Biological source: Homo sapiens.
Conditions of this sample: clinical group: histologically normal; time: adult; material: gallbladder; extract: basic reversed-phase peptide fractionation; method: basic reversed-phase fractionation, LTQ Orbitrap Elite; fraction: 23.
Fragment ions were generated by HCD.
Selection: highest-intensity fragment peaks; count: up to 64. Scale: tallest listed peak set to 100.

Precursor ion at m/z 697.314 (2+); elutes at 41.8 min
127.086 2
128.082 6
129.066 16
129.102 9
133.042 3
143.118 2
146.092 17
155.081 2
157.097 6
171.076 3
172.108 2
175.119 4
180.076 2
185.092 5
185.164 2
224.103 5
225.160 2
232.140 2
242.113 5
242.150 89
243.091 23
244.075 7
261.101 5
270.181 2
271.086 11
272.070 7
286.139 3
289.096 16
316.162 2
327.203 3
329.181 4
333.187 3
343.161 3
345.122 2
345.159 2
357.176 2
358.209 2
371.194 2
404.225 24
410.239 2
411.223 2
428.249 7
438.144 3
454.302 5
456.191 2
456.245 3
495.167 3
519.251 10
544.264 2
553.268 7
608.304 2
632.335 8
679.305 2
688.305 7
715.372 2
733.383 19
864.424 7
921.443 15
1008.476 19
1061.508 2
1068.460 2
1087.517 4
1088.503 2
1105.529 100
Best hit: QC(cam)PSGMTLDATGR (99%)
Modified residues: carbamidomethylation on C2 | Intensity explained: 56% | Bonds covered: 11 of 12 | Protein: Fibrillin-1 (FBN1, P35555) | Taxon: Homo sapiens | Precursor neutral mass: 1392.613 Da | Stretches of unproven order: Q1-C2
Peak identities: imm C(cam) (133.042), internal PS-CO (157.097), y1 (175.119), internal PS (185.092), internal PSG-H2O (224.103), y2 (232.140), internal PSG (242.113), a2 (261.101), b2-H2O (271.086), b2-NH3 (272.070), b2 (289.096), y3-NH3 (316.162), y3 (333.187), internal C(cam)PS (345.122), y4 (404.225), y5 (519.251), y11-H2O(2+) (544.264), y11(2+) (553.268), y6 (632.335), precursor-H2O(2+) (688.305), y7-H2O (715.372), y7 (733.383), y8 (864.424), y9 (921.443), y10 (1008.476), y11-H2O (1087.517), y11-NH3 (1088.503), y11 (1105.529)